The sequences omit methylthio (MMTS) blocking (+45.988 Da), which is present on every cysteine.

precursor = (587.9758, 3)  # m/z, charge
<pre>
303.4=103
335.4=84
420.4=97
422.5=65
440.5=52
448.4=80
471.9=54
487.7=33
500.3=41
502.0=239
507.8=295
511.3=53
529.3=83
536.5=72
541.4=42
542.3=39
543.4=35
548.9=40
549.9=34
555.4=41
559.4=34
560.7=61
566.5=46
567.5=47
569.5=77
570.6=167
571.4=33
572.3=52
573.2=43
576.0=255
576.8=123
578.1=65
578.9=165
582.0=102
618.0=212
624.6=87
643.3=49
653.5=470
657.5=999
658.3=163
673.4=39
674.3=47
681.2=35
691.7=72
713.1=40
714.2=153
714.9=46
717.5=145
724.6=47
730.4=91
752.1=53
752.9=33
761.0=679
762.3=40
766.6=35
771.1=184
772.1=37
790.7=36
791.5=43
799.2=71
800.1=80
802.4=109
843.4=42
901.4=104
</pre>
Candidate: QISQAYEVLSNPEKR
ID confidence: 0.99
Mods: none; Formula: C76H124N22O26; Precursor error: -0.1 ppm; Protein match: Uncharacterized protein (BEMITA_LOCUS1779, A0A9P0A1B0); Location: 47-61; Species: Bemisia tabaci; Precursor neutral mass: 1760.906 Da; Residues the ladder does not order: Q1-I2, Y6-E7, P12-E13, K14-R15
Annotation: y2 at 303.4 | y4 at 529.3 | y5 at 643.3 | y6 at 730.4 | y7 at 843.4 | y8^2 at 471.9 | y10^2 at 618.0 | y11^2 at 653.5 | y12^2 at 717.5 | y13^2 at 761.0 | b6-NH3 at 674.3 | b7-H2O at 802.4 | b8-H2O at 901.4 | y13^3 or b9-H2O^2 at 507.8 | parent-H2O^3 at 582.0

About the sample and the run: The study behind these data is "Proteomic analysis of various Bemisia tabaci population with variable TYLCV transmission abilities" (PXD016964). The sample comes from Bemisia tabaci. Experimental condition: material: whole adult insects; medium: cotton seedlings. The enzyme used for digestion was trypsin. Acquisition instrument: LTQ Orbitrap Velos. The fragment scans are low resolution (about ±0.5 m/z).